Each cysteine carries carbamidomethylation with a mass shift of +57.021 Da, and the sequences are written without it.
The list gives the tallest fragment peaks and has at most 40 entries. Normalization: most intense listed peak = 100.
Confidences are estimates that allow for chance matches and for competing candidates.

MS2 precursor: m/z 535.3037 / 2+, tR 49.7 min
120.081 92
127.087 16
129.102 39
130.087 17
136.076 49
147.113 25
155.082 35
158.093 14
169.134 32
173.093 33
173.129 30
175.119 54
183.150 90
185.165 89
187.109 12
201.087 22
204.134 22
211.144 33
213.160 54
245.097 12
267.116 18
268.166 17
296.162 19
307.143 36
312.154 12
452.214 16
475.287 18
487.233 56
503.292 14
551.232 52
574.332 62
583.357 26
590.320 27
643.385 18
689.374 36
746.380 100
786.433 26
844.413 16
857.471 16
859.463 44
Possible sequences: {"LPLGN[Deamidated]ATQVR": 0.98}
PTMs: deamidation on N5
Calculated monoisotopic mass: 1068.5928 Da
Backbone bonds with an ion: 5 of 9
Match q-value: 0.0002
Observed mass: 1068.593 Da
Order taken from the database: L1-P2, G4-N5, T7-V9
Peak assignments: y7 (746.380), a2 (183.150), y5 (574.332), y1 (175.119), y8 (859.463), b2 (211.144), int PLG (268.166), y4 (503.292), y1-17 (158.093)

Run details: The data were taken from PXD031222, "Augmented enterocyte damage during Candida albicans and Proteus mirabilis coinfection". Organisms in this study: Candida albicans and Proteus mirabilis HI4320. The sample: strain: HI4320; medium: KBM cell culture medium; treatment: none (unconditioned medium); time: 5 h. Protease: trypsin. Spectra from Q Exactive HF.